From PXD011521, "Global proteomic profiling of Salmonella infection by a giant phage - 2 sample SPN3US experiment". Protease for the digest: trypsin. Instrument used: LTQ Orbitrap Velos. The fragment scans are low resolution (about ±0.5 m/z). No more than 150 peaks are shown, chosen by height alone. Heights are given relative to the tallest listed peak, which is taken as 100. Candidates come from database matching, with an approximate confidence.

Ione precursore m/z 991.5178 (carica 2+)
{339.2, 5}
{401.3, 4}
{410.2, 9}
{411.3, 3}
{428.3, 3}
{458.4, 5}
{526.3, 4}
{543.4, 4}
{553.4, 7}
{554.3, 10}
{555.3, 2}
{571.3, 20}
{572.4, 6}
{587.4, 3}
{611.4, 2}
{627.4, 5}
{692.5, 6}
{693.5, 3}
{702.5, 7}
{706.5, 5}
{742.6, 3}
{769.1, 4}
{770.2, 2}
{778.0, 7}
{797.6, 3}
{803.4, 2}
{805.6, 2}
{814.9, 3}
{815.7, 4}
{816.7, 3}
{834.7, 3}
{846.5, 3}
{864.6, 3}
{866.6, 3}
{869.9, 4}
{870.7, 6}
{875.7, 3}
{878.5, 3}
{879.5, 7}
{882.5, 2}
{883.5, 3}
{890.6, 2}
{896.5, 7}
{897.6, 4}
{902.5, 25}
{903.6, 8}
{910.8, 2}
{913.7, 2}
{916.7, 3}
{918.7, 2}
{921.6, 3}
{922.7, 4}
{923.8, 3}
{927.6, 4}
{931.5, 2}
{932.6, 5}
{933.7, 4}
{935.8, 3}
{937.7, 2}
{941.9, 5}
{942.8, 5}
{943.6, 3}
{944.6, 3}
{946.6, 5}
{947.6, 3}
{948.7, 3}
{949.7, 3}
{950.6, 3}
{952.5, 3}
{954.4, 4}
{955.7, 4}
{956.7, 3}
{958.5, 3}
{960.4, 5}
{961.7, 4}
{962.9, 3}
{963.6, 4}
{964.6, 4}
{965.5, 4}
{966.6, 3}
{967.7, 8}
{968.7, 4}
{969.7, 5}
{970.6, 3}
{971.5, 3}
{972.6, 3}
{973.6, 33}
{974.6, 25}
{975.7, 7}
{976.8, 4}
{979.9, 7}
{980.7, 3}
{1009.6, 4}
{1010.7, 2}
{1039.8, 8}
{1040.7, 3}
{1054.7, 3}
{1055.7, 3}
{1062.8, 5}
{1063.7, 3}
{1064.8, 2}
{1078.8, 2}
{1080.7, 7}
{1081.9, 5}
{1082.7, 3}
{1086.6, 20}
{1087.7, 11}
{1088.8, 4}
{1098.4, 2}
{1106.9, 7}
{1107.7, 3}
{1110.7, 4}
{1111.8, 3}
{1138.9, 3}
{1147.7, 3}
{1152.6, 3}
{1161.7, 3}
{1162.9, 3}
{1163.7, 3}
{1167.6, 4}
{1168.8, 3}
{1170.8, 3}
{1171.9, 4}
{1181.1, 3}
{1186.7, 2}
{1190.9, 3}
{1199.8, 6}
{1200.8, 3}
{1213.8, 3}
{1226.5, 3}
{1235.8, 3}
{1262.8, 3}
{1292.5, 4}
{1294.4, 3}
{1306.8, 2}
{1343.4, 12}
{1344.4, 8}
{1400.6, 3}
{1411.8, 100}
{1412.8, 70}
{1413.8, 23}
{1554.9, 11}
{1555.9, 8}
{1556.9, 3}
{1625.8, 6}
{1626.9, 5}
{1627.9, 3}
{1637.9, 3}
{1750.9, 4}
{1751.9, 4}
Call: ENIAE(+14.02)PDILASLDELIGR [90%]
Mods: methylation on E5
Formula: C86H144N22O31
Monoisotopic mass: 1981.0368 Da
Matched intensity: 51%
Bond coverage: 13 of 17
Residues whose order the peaks leave open: E1-I3, P6-D7, G17-R18
Peak assignments:
1411.8  y13
1412.8  y13 13C
973.6  y9
902.5  y8
974.6  y9 13C
1086.6  y10
571.3  b5
1554.9  y14
1087.7  y10 13C
554.3  b5-NH3
410.2  b4-H2O
1555.9  y14 13C
903.6  y8 13C
553.4  b5-H2O
896.5  b8
702.5  y6
879.5  b8-NH3
572.4  b5 13C
1625.8  y15
1199.8  y11
339.2  b3-H2O
1626.9  y15 13C
458.4  y4
543.4  a5
1009.6  b9
897.6  b8 13C
1751.9  b16 13C
1750.9  b16
1167.6  b11
878.5  b8-H2O
587.4  y5
428.3  b4
1200.8  y11 13C
1262.8  b12-H2O
1637.9  b15
1010.7  b9 13C
555.3  b5-NH3 13C